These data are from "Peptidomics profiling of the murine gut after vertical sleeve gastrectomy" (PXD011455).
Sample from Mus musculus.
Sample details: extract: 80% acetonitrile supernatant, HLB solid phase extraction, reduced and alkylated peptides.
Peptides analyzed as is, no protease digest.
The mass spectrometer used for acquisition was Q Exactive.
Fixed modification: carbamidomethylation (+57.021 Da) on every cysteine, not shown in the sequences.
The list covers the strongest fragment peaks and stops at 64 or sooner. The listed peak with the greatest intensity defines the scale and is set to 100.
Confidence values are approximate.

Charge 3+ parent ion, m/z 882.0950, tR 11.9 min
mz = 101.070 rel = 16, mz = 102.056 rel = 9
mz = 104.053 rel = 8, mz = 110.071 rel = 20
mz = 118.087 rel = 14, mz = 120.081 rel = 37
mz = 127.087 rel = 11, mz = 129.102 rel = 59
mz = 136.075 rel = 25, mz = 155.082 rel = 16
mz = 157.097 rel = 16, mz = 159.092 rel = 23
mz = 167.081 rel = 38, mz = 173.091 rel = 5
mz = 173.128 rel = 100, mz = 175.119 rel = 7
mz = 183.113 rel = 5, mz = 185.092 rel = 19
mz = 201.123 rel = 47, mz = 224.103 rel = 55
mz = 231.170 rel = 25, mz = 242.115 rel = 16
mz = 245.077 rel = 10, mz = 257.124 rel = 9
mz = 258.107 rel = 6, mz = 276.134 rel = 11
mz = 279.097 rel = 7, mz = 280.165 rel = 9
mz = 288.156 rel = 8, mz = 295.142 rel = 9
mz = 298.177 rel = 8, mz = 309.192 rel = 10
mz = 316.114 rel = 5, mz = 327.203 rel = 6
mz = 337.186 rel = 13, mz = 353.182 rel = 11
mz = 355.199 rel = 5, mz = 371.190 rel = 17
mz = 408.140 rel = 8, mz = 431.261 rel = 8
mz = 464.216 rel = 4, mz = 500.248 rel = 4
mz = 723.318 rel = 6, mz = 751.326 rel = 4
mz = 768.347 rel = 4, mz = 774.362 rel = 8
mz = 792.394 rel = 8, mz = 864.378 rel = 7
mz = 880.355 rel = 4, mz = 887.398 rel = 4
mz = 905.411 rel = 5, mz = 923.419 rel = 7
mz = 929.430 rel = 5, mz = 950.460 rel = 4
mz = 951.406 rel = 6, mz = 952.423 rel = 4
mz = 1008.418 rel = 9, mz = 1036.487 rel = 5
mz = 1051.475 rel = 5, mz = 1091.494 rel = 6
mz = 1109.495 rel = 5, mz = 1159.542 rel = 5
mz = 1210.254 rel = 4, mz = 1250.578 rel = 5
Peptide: SLSTFQQMWISKQEYDEAGPSIV [0.90]
Modifications: none
Chemical formula: C118H178N28O39S
Theoretical neutral mass: 2643.2527 Da
Mass error: +4.0 ppm
Share of listed intensity explained: 74%
Backbone bonds with an ion: 10 of 22
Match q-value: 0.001
Order not fixed by the main ion series: S1-L2, T4-Q7, I10-E14, D16-E17, A18-S21
Labelled peaks: {"y1": 118.09, "y2": 231.17, "y9": 950.46, "b2": 201.12, "b3": 288.16, "b7": 792.39, "b8": 923.42, "b9": 1109.50, "b15++": 929.43, "b17++": 1051.48, "b2-H2O": 183.11, "b4-H2O": 371.19, "b8-H2O": 905.41, "b9-H2O": 1091.49, "a2": 173.13, "int(GP-CO)": 127.09, "int(GP)": 155.08, "int(PS-CO)": 157.10, "int(PS-H2O)": 167.08, "int(PS)": 185.09, "int(GPS-H2O)": 224.10, "int(GPS)": 242.12, "int(DE)": 245.08, "int(QQ)": 257.12, "int(QE)": 258.11, "int(FQ)": 276.13, "int(YD)": 279.10, "int(PSI-H2O)": 280.17, "int(PSI)": 298.18, "int(DEA)": 316.11, "int(GPSI)": 355.20, "int(EYD)": 408.14, "int(STFQ)": 464.22, "imm Q": 101.07, "imm E": 102.06, "imm M": 104.05, "imm F": 120.08, "imm Y": 136.08, "imm W": 159.09}